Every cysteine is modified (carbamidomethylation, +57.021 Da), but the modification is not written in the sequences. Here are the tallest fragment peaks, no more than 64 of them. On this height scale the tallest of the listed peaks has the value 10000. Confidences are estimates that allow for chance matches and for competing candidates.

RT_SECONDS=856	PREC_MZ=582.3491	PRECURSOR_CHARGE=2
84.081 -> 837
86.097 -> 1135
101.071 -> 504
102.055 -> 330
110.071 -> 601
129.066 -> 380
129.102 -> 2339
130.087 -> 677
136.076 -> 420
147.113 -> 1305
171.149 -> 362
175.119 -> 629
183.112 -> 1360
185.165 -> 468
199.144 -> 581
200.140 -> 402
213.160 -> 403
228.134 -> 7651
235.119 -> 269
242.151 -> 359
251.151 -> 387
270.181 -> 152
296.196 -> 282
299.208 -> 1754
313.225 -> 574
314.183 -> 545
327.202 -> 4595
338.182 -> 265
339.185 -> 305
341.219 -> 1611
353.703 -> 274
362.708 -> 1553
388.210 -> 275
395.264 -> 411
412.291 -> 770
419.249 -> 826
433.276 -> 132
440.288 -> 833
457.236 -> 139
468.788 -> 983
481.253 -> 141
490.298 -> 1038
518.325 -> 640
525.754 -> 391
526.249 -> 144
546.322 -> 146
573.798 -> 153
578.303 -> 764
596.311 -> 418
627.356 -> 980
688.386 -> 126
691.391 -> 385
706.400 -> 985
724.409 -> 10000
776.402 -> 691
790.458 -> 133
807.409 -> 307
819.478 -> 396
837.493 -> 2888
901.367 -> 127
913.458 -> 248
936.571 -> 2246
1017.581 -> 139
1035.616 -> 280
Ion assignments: 84.081 -> immonium K-17; 86.097 -> immonium L/I; 101.071 -> a2; 110.071 -> immonium H; 129.066 -> b2; 129.102 -> y1-18; 130.087 -> y1-17; 147.113 -> y1; 171.149 -> internal VV-28; 185.165 -> internal VL-28; 199.144 -> internal VV; 200.140 -> a3; 213.160 -> internal VL; 228.134 -> b3; 235.119 -> internal PH; 270.181 -> internal AVV; 299.208 -> a4; 314.183 -> y6(2+); 327.202 -> b4; 353.703 -> y7-18(2+); 362.708 -> y7(2+); 412.291 -> a5; 419.249 -> y8(2+); 433.276 -> y4; 440.288 -> b5; 468.788 -> y9(2+); 490.298 -> y5; 578.303 -> internal PHGTGK; 627.356 -> y6; 706.400 -> y7-18; 724.409 -> y7; 819.478 -> y8-18; 837.493 -> y8; 936.571 -> y9; 1017.581 -> b11
ID: GAVVLPHGTGKK [99%]
Mods: none
Molecular formula: C52H90N16O14
Error: +1.2 ppm
Share of listed intensity explained: 81%
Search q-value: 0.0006
Measured neutral mass: 1162.684 Da
Stretches of unproven order: G1-A2, T9-K11

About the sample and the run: The protein sample was treated with trypsin for digestion.